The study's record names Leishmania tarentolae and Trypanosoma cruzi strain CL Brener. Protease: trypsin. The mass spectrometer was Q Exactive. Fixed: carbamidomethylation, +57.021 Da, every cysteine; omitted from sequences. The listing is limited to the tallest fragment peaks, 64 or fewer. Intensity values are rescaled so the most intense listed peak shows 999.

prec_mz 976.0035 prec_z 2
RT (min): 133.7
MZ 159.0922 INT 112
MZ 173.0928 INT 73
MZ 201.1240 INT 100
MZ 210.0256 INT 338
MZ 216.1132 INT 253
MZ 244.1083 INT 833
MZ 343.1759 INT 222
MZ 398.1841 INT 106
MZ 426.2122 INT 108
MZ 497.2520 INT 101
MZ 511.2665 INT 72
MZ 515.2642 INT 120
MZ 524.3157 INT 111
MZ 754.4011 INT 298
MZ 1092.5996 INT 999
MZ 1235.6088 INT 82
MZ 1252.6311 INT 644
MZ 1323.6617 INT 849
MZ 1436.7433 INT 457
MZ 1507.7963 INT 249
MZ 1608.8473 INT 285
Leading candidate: GWVTALACPQITETYIK
Confidence: 99%
Chemical formula: C89H139N21O26S
Precursor mass error: +0.2 ppm
Bond coverage: 9 of 16
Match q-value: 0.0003
Source protein: Activated protein kinase C receptor homolog (Tc00.1047053511211.120, Q4DTN2)
Location: 14-30
Species: Trypanosoma cruzi
Order not shown by the fragments: G1-W2, P9-I11, T12-E13, T14-K17
Interpreted peaks:
MZ 159.0922 INT 112 = imm. W
MZ 173.0928 INT 73 = int. TA
MZ 201.1240 INT 100 = int. VT
MZ 210.0256 INT 338 = n/a
MZ 216.1132 INT 253 = a2
MZ 244.1083 INT 833 = b2
MZ 343.1759 INT 222 = b3
MZ 398.1841 INT 106 = n/a
MZ 426.2122 INT 108 = b4-H2O
MZ 497.2520 INT 101 = b5-H2O
MZ 511.2665 INT 72 = n/a
MZ 515.2642 INT 120 = b5
MZ 524.3157 INT 111 = y4
MZ 754.4011 INT 298 = y6
MZ 1092.5996 INT 999 = y9
MZ 1235.6088 INT 82 = y10-NH3
MZ 1252.6311 INT 644 = y10
MZ 1323.6617 INT 849 = y11
MZ 1436.7433 INT 457 = y12
MZ 1507.7963 INT 249 = y13
MZ 1608.8473 INT 285 = y14